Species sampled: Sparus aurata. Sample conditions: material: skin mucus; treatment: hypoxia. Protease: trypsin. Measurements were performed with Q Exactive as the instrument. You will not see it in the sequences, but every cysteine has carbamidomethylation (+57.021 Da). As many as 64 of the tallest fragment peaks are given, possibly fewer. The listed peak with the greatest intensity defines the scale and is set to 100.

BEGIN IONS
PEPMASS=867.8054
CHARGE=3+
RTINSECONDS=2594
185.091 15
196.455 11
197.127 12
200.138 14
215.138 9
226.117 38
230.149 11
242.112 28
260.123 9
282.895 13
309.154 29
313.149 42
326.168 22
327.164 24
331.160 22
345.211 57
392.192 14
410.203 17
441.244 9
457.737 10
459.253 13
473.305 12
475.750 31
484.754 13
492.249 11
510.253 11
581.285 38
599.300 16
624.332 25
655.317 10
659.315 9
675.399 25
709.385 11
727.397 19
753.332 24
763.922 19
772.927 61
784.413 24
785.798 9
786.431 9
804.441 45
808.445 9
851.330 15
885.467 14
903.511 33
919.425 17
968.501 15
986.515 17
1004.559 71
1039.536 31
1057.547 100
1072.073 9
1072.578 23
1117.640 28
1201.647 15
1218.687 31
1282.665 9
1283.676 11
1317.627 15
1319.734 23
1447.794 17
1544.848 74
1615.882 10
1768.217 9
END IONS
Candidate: GTTAKPVETTAPGATTLTVETTKPTK, leaning, 75%; alternatively another sequence or form, doubtful, 25%
Observed mass: 2600.394 Da
Fragment ions:
1057.547: b11
1544.848: y15
1004.559: y9
772.927: y15++
345.211: y3
804.441: y7
313.149: b4-H2O
226.117: APG internal
903.511: y8
1218.687: y11
1039.536: b11-H2O
242.112: b3-H2O
1117.640: y10
675.399: y6
327.164: TAPG internal
784.413: b8
1072.578: y21++ 13C
1319.734: y12
331.160: b4
326.168: PVE internal
763.922: y15-H2O++
1447.794: y14
986.515: b10
599.300: PVETTA internal
968.501: b10-H2O
885.467: b9
200.138: AK internal
484.754: b10-H2O++
459.253: b5
473.305: y4
197.127: PV internal
230.149: y2-H2O
1283.676: b14 13C
1615.882: y16
808.445: y16++
1072.073: y21++
260.123: b3
786.431: y7-H2O
1282.665: b14
215.138: TL internal
441.244: b5-H2O